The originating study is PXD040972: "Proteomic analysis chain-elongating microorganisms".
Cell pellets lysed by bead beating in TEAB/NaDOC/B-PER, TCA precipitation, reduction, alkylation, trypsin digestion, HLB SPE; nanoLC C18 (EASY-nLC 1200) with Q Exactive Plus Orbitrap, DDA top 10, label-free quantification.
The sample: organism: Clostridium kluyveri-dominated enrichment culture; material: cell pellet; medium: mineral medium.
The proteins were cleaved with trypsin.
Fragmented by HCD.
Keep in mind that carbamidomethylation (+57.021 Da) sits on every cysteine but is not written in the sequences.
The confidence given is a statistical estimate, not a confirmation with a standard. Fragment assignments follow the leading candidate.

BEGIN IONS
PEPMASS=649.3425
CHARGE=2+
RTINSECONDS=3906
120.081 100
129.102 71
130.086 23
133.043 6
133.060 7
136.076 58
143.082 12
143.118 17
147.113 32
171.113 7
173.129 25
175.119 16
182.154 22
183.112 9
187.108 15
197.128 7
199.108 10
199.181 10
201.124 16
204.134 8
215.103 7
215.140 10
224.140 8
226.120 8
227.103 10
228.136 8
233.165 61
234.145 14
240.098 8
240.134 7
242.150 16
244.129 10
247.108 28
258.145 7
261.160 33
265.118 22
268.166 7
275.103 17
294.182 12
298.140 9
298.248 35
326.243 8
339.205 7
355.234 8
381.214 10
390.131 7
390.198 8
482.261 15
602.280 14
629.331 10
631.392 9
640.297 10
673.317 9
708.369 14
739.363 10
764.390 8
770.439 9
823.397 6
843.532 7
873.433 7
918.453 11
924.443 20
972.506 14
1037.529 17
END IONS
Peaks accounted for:
147.113 y1 +K
204.134 y2 +G
708.369 y6
823.397 y7 +D
924.443 y8 +T
1037.529 y9 +L
261.160 b2 +FL
129.102 y1-H2O
130.086 y1-NH3
187.108 y2-NH3
233.165 a2
120.081 Imm-F
Candidate peptides:
* FLLTDFNKDGK: 0.99
Modifications: none | Chemical formula: C60H92N14O18 | Monoisotopic mass: 1296.6714 Da | Precursor error: -0.7 ppm | Backbone bonds with an ion: 6 of 10 | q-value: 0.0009